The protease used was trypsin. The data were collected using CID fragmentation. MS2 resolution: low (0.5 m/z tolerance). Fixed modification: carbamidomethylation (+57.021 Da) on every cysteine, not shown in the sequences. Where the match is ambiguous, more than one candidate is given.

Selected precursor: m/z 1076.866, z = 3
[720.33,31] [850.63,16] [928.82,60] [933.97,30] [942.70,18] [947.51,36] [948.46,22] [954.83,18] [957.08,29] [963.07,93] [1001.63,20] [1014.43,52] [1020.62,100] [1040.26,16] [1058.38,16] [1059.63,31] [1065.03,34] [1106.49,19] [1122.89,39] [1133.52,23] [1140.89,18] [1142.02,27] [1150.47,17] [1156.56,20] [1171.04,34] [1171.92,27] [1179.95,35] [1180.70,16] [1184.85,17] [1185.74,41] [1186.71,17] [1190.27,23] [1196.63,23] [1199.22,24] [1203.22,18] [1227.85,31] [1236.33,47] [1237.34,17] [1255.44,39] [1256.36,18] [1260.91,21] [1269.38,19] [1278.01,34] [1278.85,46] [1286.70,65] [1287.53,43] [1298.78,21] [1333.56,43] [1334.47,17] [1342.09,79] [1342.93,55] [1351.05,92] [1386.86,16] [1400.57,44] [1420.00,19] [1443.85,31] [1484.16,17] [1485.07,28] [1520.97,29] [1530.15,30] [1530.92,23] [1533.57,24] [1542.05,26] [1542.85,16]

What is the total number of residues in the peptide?
Residue count: 30.

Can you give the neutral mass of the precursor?
3227.576 Da, i.e. (m/z − 1.00728) × 3.

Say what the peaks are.
720.33: y6, 947.51: y8 +NI, 1185.74: y10 +TH, 850.63: y15++, 928.82: y16++ +R, 1122.89: y20++, 1179.95: y21++ +N, 1236.33: y22++ +L, 1286.70: y23++ +T, 1351.05: y24++ +Q, 1400.57: y25++ +V, 933.97: y25+++, 1443.85: y26++ +S, 963.07: y26+++, 1530.15: y28++ +GD, 1142.02: b22++, 1255.44: b24++ +NI, 1420.00: b27++ +SQN, 1484.16: b28++ +E, 1542.05: b29++ +D, 957.08: b19-H2O++ or y26-H2O+++, 1298.78: y11 or b25++, 948.46: y8 isotope, 1186.71: y10 isotope

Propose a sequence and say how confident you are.
GIGDSVQTLNSSVDRVTNSITHNISQNEDK
Reliability: 99%
Next best: nothing close

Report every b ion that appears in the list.
b22, b24, b27, b28 and b29.

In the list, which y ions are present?
y6, y8, y10, y15, y16, y20, y21, y22, y23, y24, y25, y26 and y28.

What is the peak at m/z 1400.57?
m/z 1400.57 is due to y25++, that is, the last 25 residues (VQTLNSSVDRVTNSITHNISQNEDK), charge 2+.

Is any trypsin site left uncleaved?
1 altogether: after R15.